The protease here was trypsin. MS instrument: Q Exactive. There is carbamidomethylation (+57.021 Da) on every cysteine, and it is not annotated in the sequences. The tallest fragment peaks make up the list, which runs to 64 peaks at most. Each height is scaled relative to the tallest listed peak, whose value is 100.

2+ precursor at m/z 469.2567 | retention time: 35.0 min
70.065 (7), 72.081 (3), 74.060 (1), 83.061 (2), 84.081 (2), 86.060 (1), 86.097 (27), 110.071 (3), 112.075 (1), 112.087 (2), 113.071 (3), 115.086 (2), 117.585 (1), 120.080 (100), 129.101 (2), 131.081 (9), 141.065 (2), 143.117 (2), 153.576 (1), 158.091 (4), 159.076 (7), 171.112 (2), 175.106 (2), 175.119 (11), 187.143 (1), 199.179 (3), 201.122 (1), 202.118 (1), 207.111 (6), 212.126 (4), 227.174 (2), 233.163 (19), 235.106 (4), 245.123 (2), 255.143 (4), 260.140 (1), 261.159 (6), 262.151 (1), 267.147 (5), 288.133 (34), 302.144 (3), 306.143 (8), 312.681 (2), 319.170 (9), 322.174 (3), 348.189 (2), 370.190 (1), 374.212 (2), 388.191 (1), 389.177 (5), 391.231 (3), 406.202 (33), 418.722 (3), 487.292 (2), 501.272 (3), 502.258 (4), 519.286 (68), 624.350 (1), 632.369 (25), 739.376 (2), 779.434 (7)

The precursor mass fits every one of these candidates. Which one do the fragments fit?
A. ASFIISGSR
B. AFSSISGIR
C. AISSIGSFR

ASFIISGSR, labeled A.

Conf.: 0.99
Marked peaks: 120.080 [imm(F)], 519.286 [y5], 288.133 [b3-H2O], 406.202 [y4], 86.097 [imm(L/I)], 632.369 [y6], 233.163 [int FI-CO], 175.119 [y1], 319.170 [y3], 131.081 [a2], 306.143 [b3], 159.076 [b2], 779.434 [y7], 261.159 [int FI], 207.111 [int SF-CO], 389.177 [y4-NH3], 158.091 [y1-NH3], 235.106 [int SF], 502.258 [y5-NH3], 302.144 [y3-NH3], 199.179 [int II-CO], 501.272 [y5-H2O], 245.123 [y2-NH3], 141.065 [b2-H2O], 227.174 [int II], 112.087 [imm(R-NH3)], 348.189 [int SFI], 201.122 [int IS], 388.191 [y4-H2O], 262.151 [y2]